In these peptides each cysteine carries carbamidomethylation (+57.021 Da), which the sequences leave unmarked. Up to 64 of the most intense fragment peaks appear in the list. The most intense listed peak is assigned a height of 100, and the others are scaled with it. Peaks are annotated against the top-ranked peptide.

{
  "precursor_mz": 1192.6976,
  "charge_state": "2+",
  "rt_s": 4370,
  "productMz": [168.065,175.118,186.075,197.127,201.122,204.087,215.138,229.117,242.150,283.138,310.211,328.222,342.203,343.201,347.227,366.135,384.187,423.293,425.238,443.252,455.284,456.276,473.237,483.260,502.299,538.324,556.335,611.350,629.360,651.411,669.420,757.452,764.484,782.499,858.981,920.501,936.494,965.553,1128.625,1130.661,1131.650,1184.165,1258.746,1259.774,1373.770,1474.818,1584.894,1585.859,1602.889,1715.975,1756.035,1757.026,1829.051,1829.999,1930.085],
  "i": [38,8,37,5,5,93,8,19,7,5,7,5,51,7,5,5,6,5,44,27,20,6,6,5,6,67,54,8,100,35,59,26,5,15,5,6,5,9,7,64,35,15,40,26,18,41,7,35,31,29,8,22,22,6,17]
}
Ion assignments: 347.227 is y3 +TVK, 629.360 is y6 +PGQ, 757.452 is y7 +K, 1130.661 is y10 +PIY, 1258.746 is y11 +K, 1373.770 is y12 +D, 1474.818 is y13 +T, 1602.889 is y14 +Q, 1715.975 is y15 +I, 1829.051 is y16 +L, 1930.085 is y17 +T, 965.553 is y17^2, 229.117 is b2 +ID, 342.203 is b3 +L, 455.284 is b4 +I, 556.335 is b5 +T, 669.420 is b6 +L, 782.499 is b7 +I, 1756.035 is b15, 611.350 is y6-H2O, 1584.894 is y14-H2O, 1585.859 is y14-NH3, 538.324 is b5-H2O, 651.411 is b6-H2O, 764.484 is b7-H2O, 201.122 is a2, 1184.165 is parent-NH3^2, 197.127 is IT-H2O internal, 215.138 is IT internal, 242.150 is IQ internal, 283.138 is PGQ internal, 310.211 is LIT-H2O internal, 328.222 is LIT internal, 384.187 is PGQT internal, 443.252 is DLIT internal, 473.237 is QTDK internal, 502.299 is KPIY internal
Leading candidate: IDLITLIQTDKPIYKPGQTVK [confident, 99%]
Modified residues: none
Chemical formula: C110H186N26O32
Monoisotopic mass: 2383.3726 Da
Precursor mass error: +3.4 ppm
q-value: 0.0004
Observed mass: 2383.381 Da
Order not shown by the fragments: I1-D2, P12-Y14, P16-Q18, T19-K21

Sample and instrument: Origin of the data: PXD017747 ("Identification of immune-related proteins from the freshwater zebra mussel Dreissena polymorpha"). The sample is from Dreissena polymorpha. Proteins were digested with trypsin. Spectrometer: Q Exactive HF.